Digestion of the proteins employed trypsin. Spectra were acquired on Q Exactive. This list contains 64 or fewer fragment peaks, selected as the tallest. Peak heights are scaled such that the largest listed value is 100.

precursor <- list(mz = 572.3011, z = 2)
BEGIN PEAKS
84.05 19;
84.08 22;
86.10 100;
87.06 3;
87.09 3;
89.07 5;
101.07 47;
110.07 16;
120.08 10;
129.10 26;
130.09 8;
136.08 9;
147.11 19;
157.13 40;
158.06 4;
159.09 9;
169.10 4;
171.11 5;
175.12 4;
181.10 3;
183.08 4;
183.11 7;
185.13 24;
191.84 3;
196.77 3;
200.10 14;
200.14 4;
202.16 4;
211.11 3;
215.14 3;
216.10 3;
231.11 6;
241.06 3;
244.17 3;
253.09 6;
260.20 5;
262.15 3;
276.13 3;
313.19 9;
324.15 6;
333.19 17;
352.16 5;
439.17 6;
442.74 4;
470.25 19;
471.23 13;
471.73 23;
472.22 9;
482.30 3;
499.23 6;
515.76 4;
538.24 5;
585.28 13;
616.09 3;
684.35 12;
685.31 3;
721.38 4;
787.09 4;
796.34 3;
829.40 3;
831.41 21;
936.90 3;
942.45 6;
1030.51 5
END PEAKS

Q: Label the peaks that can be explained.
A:
147.11 → y1 +K
333.19 → y2 +W
470.25 → y3 +H
585.28 → y4 +D
684.35 → y5 +V
831.41 → y6 +F
1030.51 → y8 +AQ
515.76 → y8^2+
185.13 → b2 +LA
313.19 → b3 +Q
129.10 → y1-18
130.09 → y1-17
942.45 → y7-17
471.23 → y7-18^2+
471.73 → y7-17^2+
157.13 → a2
200.10 → internal AQ
253.09 → internal DH
276.13 → internal QF
324.15 → internal HW
352.16 → internal VDH
439.17 → internal DHW
499.23 → internal FVDH
538.24 → internal VDHW
84.05 → imm Q-17
84.08 → imm K-17
86.10 → imm L/I
101.07 → imm Q
110.07 → imm H
120.08 → imm F
159.09 → imm W

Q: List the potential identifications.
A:
1. LAQFVDHWK (prob. 99%)

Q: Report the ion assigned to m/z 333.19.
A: At m/z 333.19 the ion is y2, which denotes the last 2 residues (WK), charge 1+.

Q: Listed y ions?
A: y1, y2, y3, y4, y5, y6 and y8.